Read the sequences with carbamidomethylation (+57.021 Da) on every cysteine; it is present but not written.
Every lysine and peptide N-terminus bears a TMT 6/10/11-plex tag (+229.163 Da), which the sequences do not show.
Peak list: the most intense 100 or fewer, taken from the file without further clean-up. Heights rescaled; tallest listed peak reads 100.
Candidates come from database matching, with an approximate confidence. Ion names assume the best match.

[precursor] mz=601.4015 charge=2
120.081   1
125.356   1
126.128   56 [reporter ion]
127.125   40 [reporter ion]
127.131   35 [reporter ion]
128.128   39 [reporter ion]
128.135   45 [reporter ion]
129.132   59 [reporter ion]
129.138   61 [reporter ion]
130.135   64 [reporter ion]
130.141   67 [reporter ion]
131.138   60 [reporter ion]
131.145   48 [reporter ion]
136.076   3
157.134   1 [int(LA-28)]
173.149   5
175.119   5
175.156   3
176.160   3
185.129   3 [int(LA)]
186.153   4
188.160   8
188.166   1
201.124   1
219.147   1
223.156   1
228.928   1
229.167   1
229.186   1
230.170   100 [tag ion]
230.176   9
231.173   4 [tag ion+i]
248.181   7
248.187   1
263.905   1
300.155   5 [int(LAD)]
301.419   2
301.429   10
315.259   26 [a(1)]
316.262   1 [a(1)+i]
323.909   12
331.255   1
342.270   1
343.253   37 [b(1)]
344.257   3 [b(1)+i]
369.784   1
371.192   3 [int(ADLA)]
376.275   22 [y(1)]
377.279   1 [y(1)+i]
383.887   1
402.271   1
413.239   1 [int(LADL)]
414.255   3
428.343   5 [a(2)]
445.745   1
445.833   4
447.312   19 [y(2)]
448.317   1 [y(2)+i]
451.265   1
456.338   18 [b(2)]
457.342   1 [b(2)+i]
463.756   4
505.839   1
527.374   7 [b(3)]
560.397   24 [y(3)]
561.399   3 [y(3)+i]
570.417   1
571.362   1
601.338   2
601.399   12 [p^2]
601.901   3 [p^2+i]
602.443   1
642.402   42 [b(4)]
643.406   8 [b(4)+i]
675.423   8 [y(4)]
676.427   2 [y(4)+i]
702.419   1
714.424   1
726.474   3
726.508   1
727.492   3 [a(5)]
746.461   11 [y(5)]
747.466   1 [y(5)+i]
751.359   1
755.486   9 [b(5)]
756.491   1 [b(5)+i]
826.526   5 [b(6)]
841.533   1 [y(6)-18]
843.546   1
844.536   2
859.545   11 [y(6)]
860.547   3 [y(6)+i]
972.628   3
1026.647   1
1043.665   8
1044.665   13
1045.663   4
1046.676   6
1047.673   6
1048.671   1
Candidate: LLADLAK
Probability correct: 99%
Lower-ranked matches: none
Modified residues: only the fixed ones
Theoretical neutral mass: 1200.7848 Da
Precursor error: +3.1 ppm
Bonds covered: 6 of 6
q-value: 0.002
Organism: Mus musculus
Neutral mass: 1200.788 Da
Stretches of unproven order: none

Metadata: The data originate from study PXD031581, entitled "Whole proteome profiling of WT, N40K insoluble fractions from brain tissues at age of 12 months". The specimen is from Mus musculus. Experimental condition: run type: fraction series; material: hippocampus; time: 12 months of age; extract: RIPA-insoluble fraction (8 M urea, 2% SDS); tmt mix: wild type and N40K transgenic; fraction: 28. Protease: trypsin. Acquisition details: instrument Q Exactive HF, fragmentation HCD.